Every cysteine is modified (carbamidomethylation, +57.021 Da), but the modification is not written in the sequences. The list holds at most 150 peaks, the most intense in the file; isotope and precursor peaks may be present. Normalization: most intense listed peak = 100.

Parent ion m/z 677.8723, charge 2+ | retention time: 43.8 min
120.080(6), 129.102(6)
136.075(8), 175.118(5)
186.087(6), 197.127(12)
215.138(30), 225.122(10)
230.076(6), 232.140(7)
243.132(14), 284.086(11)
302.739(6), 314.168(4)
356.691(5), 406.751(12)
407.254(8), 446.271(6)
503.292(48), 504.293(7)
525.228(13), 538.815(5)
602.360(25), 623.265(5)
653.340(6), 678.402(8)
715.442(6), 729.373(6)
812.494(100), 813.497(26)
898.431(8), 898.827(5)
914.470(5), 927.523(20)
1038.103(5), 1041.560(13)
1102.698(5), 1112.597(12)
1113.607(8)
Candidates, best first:
1. ELANDPLVGTLGR (very high, 99%)
Intensity explained: 78% | Cleavages seen: 10 of 12 | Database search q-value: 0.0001 | Residues the ladder does not order: E1-L2, T10-L11
Assignments:
175.118,y1
232.140,y2
446.271,y4
503.292,y5
602.360,y6
715.442,y7
812.494,y8
406.751,y8^2
927.523,y9
1041.560,y10
1112.597,y11
243.132,b2
314.168,b3
225.122,b2-H2O
525.228,b5-H2O
623.265,b6-NH3
215.138,a2
186.087,internal AN
230.076,internal ND
407.254,y8^2 isotope
504.293,y5 isotope
813.497,y8 isotope
1113.607,y11 isotope

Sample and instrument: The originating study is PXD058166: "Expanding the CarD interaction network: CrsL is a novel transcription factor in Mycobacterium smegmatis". The sample analysed here came from Mycolicibacterium smegmatis. The sample: material: cells; genotype: ApeB-FLAG; treatment: anhydrotetracycline induction; dose: 10 ng/mL anhydrotetracycline; time: stationary phase (24 h); medium: Middlebrook 7H9 with 0.2% glycerol and 0.05% Tween 80; extract: anti-FLAG immunoprecipitation eluate. enzyme=trypsin. Note that the data were acquired on Orbitrap Fusion Lumos with HCD fragmentation.